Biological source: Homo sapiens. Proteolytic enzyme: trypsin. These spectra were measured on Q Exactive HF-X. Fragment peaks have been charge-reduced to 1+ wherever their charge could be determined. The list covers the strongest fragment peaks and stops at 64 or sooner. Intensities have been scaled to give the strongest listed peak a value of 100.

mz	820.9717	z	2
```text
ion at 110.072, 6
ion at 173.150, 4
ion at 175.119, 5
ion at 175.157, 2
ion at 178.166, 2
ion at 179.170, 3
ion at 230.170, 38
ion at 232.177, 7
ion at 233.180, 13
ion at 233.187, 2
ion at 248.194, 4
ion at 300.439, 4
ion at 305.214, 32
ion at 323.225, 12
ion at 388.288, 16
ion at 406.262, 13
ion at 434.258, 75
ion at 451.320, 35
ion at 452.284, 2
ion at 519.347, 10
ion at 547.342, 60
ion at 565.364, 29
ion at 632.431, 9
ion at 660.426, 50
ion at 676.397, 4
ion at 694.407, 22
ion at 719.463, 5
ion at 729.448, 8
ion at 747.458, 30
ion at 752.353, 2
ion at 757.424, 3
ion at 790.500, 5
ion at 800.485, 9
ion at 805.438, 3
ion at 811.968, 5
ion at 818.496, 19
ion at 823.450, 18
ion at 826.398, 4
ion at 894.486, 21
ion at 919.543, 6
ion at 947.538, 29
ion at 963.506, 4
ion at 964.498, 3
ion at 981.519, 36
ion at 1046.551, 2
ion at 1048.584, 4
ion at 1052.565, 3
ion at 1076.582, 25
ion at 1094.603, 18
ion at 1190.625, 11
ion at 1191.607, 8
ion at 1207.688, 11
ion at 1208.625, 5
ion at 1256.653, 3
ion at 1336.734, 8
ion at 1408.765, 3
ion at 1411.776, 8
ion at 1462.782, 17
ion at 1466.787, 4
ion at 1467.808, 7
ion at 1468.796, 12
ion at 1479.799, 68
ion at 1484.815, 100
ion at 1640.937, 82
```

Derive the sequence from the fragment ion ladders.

The precursor ion (m/z 820.9717, charge 2+) has a neutral mass of 1639.929 Da.

y series, C-terminal residue first, counted from water plus a proton (19.018):
y1 451.320: +432.302 = K(+304.21)
y2 565.364: +114.044 = N
y3 694.407: +129.043 = E
y4 823.450: +129.043 = E
y5 894.486: +71.036 = A
y6 981.519: +87.033 = S
y7 1094.603: +113.084 = L/I
y8 1207.688: +113.085 = L/I
MH+ minus the last y ion: 433.25 = E with the terminal +304.21

Series: b; read from: N-terminus; start: a proton (1.007):
b1 434.258: +433.251 = E with the terminal +304.21
b2 547.342: +113.084 = L/I
b3 660.426: +113.084 = L/I
b4 747.458: +87.032 = S
b5 818.496: +71.038 = A
b6 947.538: +129.042 = E
b7 1076.582: +129.044 = E
b8 1190.625: +114.043 = N
End of the b ladder to MH+ - H2O: 432.30 = K(+304.21)

The match is the peptide (+304.21)-ELLSAEENK(+304.21). Its calculated mass is 1639.928 Da. The masses do not tell L from I, so that choice is not read from the ladders.

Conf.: 99%
Peak labels: 305.214 = tag ion, 406.262 = a1, 434.258 = b1, 451.320 = y1, 519.347 = a2, 547.342 = b2, 565.364 = y2, 632.431 = a3, 660.426 = b3, 676.397 = y3-H2O, 694.407 = y3, 719.463 = a4, 729.448 = b4-H2O, 747.458 = b4, 790.500 = a5, 800.485 = b5-H2O, 805.438 = y4-H2O, 811.968 = precursor-H2O++, 818.496 = b5, 823.450 = y4, 894.486 = y5, 919.543 = a6, 947.538 = b6, 963.506 = y6-H2O, 964.498 = y6-NH3, 981.519 = y6, 1048.584 = a7, 1076.582 = b7, 1094.603 = y7, 1190.625 = b8, 1207.688 = y8, 1640.937 = precursor